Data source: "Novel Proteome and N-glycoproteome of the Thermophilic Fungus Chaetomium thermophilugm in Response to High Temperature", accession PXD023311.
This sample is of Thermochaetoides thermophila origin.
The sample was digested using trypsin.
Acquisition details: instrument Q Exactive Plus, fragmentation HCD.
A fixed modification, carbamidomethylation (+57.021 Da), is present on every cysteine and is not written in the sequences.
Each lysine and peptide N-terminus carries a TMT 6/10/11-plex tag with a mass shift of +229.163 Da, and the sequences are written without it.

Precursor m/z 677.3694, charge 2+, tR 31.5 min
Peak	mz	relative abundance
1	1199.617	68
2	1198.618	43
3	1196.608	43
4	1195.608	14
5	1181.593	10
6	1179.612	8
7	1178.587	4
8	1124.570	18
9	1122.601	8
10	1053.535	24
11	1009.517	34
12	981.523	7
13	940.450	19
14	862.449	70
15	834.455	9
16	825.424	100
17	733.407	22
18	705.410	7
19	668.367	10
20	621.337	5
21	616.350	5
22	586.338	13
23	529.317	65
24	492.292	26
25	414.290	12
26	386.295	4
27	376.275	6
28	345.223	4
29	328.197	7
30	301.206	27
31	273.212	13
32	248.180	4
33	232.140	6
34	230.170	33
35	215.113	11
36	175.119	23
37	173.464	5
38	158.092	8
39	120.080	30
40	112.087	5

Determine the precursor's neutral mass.
Mass (neutral) 1352.724 Da, computed as (m/z − 1.00728) × 2.

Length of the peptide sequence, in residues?
Residues: 10.

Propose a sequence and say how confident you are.
ALDGFEFLGR (prob. 0.99)

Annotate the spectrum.
- 825.424: y7+
- 862.449: b6+
- 529.317: b3+
- 1009.517: b7+
- 230.170: cleaved tag
- 120.080: immonium F
- 301.206: b1+
- 492.292: y4+
- 1053.535: y9+
- 175.119: y1+
- 733.407: b5+
- 940.450: y8+
- 586.338: b4+
- 273.212: a1+
- 414.290: b2+
- 215.113: y2-NH3+
- 668.367: prec-H2O++
- 834.455: a6+
- 1122.601: b8+
- 1179.612: b9+
- 158.092: y1-NH3+
- 328.197: y3-NH3+
- 705.410: a5+
- 981.523: a7+
- 232.140: y2+
- 621.337: y5+
- 112.087: immonium R-NH3
- 386.295: a2+
- 345.223: y3+

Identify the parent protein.
U2 small nuclear ribonucleoprotein B'-like protein (CTHT_0054050, G0SBL9, Chaetomium thermophilum), residues 84 to 93.